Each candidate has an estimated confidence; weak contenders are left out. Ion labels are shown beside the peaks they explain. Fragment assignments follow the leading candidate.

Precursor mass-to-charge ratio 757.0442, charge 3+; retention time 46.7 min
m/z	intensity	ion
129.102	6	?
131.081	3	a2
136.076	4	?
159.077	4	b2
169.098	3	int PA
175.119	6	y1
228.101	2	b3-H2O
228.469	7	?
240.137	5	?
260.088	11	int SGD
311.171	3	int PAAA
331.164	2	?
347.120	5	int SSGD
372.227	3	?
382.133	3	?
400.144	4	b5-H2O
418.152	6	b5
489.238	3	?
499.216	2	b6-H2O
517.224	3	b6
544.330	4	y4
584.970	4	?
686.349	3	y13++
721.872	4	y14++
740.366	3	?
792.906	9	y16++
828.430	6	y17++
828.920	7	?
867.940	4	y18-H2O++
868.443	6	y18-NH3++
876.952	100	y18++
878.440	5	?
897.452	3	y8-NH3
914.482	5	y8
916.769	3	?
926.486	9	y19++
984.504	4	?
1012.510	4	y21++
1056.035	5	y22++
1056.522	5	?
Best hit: ASSGDVPAAAASAVAEPASDVNRR, probability 90%
Modifications: none; Elemental formula: C92H153N31O36; Precursor mass error: +0.6 ppm; Matched intensity: 78%; Bond coverage: 11 of 23; Protein match: Isoform 2 of Bromodomain-containing protein 1 (BRD1, O95696-2); Position in protein: 857-880; Measured neutral mass: 2268.111 Da; Order not fixed by the main ion series: A1-S2, G4-D5, S12-E16, P17-D20, V21-R23

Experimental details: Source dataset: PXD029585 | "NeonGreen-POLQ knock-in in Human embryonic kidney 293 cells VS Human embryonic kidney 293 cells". Sample: Homo sapiens. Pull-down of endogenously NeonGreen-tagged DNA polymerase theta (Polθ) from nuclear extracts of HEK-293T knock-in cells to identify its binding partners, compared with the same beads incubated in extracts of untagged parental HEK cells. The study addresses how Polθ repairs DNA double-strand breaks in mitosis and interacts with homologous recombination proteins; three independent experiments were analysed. Sample details: strain: HEK-293T; material: nuclear extract; extract: mNeonGreen-Trap immunoprecipitation. Proteolytic enzyme: trypsin. Instrument: Orbitrap Exploris 480 (fragmentation by HCD).